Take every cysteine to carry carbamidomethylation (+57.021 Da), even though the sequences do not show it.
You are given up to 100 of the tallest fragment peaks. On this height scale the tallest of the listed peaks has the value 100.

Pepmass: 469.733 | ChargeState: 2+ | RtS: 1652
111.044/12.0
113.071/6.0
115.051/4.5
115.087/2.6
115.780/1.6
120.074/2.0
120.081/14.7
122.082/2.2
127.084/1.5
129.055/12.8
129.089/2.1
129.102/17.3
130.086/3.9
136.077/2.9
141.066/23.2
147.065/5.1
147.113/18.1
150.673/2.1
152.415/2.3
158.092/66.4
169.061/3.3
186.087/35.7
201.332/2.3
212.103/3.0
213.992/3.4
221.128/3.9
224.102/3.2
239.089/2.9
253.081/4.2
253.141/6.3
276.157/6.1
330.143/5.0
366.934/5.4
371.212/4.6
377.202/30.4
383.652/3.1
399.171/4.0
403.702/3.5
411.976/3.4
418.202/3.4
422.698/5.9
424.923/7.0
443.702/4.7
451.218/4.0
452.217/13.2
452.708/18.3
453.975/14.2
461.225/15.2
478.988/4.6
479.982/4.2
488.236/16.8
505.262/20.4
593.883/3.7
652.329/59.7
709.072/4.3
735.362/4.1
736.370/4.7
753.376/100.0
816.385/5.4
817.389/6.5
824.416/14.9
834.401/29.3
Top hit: NATFQTEK [firm]
Elemental formula: C40H63N11O15; Calculated monoisotopic mass: 937.4505 Da; From protein: Arf-GAP with dual PH domain-containing protein 2 (ADAP2, Q9NPF8); Position in protein: 184-191; Taxon: Homo sapiens; Order not shown by the fragments: none
Peaks accounted for:
| m/z | ion |
|---|---|
| 120.081 | immonium F |
| 129.102 | y_1-H2O+ |
| 130.086 | y_1-NH3+ |
| 147.113 | y_1+ |
| 158.092 | a_2+ |
| 169.061 | b_2-NH3+ |
| 186.087 | b_2+ |
| 276.157 | y_2+ |
| 377.202 | y_3+ |
| 403.702 | y_7-H2O++ |
| 488.236 | y_4-NH3+ |
| 505.262 | y_4+ |
| 652.329 | y_5+ |
| 735.362 | y_6-H2O+ |
| 753.376 | y_6+ |
| 824.416 | y_7+ |

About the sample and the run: The sample material stems from Homo sapiens. Precursor fragmentation: HCD.